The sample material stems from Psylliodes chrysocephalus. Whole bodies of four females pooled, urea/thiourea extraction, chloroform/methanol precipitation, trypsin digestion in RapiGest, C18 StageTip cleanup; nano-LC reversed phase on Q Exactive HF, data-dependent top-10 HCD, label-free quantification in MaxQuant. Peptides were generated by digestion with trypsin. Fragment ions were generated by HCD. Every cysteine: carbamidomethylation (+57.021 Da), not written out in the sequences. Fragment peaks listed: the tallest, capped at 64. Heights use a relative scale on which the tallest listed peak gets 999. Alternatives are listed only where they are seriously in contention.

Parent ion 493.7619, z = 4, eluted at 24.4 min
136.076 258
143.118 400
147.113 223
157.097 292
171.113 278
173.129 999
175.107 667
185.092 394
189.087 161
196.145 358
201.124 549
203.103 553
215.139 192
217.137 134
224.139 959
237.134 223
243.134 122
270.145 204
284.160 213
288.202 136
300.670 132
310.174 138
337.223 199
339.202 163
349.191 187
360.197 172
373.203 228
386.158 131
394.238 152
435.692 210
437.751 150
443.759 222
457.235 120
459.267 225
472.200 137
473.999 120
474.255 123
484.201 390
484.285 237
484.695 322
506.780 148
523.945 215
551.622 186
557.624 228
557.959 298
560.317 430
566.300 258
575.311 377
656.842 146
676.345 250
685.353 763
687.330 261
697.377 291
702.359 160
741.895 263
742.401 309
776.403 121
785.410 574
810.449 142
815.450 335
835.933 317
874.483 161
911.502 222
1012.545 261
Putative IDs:
1. TTVTSIGYHTTIHTVNAR	99%
Modifications: none | Formula: C85H138N26O28 | Mass error: +0.6 ppm | Explained intensity: 62% | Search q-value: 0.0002
Peak annotations: internal TV-CO at 173.129; y12^2 at 685.353; a2 at 175.107; y14^2 at 785.410; b2 at 203.103; internal TV at 201.124; y5 at 560.317; internal IG-CO at 143.118; b2-H2O at 185.092; y10^2 at 575.311; y15^2 at 835.933; y13^2 M+1 at 742.401; y15^3 M+1 at 557.959; y6 at 697.377; internal IG at 171.113; y13^2 at 741.895; y9 at 1012.545; y10-H2O^2 at 566.300; Y immonium at 136.076; y12-H2O^2 at 676.345; y15^3 at 557.624; y4 at 459.267; y8 at 911.502; y14^3 at 523.945; b3-H2O at 284.160; internal TI at 215.139; y6^2 at 349.191; y3 at 360.197; internal TS at 189.087; y9^2 at 506.780; y11^2 at 656.842; y7 at 810.449; y14-H2O^2 at 776.403; y12^3 at 457.235